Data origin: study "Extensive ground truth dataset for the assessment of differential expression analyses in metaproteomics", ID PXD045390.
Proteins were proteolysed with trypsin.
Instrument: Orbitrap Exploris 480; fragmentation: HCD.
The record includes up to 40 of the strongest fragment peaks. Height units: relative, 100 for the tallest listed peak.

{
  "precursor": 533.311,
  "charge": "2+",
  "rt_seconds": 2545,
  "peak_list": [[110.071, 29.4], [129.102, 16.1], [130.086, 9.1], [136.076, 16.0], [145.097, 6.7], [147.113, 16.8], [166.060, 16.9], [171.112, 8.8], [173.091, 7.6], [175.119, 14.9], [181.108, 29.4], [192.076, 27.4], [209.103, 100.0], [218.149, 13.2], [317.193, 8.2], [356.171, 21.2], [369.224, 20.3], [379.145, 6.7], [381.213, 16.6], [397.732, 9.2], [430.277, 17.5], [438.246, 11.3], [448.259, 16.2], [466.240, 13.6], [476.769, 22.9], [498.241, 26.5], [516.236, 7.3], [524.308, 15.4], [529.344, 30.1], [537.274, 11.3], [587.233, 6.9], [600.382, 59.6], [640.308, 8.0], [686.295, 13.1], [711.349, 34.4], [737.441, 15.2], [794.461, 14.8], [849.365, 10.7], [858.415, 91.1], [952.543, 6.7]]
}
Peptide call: LGTGHAVLAAR
ID confidence: secure
Monoisotopic mass: 1064.6091 Da | Explained intensity: 39% | Backbone bonds with an ion: 9 of 10 | Precursor neutral mass: 1064.607 Da | Stretches of unproven order: none
Peak assignments: imm(H) = 110.07, b2 = 171.11, y1 = 175.12, y3 = 317.19, y7++ = 369.22, y8++ = 397.73, y4 = 430.28, a5 = 438.25, y9++ = 448.26, b5 = 466.24, y10++ = 476.77, prec-H2O++ = 524.31, y5 = 529.34, b6 = 537.27, y6 = 600.38, y7 = 737.44, y8 = 794.46